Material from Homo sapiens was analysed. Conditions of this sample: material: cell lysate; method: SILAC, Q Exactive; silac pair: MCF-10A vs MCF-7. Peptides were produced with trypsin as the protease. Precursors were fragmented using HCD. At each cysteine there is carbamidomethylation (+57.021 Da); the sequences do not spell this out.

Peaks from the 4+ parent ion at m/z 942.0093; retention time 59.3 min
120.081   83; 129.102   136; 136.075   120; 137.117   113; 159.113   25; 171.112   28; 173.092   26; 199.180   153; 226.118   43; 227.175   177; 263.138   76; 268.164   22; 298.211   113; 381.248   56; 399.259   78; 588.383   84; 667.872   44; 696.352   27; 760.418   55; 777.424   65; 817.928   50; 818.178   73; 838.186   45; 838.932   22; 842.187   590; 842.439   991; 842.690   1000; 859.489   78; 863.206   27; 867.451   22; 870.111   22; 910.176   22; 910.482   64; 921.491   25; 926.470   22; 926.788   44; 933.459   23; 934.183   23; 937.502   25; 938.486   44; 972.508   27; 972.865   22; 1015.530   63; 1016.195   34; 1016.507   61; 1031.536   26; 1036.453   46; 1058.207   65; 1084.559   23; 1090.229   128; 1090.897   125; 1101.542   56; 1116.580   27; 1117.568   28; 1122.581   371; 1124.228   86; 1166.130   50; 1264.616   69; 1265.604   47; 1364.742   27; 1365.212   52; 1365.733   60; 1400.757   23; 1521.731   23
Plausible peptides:
  ILATPPQEDAPSVDIANIRMPSLPSYKVGDKIATR isolated at M+1, probability 0.80
  ILATPPQEDAPSVDIAN(+0.98)IRMPSLPSYKVGDKIATR, probability 0.10
From protein: Transketolase (TKT, P29401) | Protein's organism: Homo sapiens | Precursor neutral mass: 3764.008 Da (M+1 peak)
Explained peaks, assuming the first: y31(3+) 1122.581 | b2 227.175 | a2 199.180 | y30(3+) 1090.229 | imm. Y 136.075 | b3 298.211 | y5 588.383 | b4 399.259 | y8 859.489 | y21(3+) 777.424 | b4-18 381.248 | y7 760.418 | y12(2+) 667.872 | y25(2+) 1364.742 | prec-17(4+) 937.502 | y32(4+) 867.451 | y25(3+) 910.176